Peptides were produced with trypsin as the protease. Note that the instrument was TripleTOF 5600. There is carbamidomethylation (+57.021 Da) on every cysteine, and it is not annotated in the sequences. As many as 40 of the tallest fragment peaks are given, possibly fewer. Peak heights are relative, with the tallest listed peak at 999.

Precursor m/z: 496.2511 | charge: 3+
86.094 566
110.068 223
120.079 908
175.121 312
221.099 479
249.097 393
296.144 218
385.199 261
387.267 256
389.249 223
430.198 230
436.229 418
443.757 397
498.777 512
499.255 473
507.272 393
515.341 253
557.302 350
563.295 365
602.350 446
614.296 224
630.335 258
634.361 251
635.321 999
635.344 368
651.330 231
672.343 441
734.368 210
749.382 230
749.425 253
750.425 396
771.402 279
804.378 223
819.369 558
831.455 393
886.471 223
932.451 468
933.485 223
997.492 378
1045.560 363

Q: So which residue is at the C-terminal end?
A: Arginine, written R.

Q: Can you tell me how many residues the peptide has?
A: A total of 12 residues.

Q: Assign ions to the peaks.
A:
- y1, 175.121
- y3, 387.267
- y5, 602.350
- y6, 749.425
- y7, 886.471
- y7^2, 443.757
- y9^2, 557.302
- y8-NH3, 997.492
- y8-H2O^2, 498.777
- y8-NH3^2, 499.255
- Imm-L/I, 86.094
- Imm-H, 110.068
- Imm-F, 120.079

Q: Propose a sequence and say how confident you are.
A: [Gln->pyro-Glu]-QDFVQHFSQIVR (prob. 0.99)

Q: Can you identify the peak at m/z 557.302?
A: The ion at m/z 557.302 is y9^2, corresponding to the last 9 residues (VQHFSQIVR), charge 2+.

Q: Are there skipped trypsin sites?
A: Zero missed sites.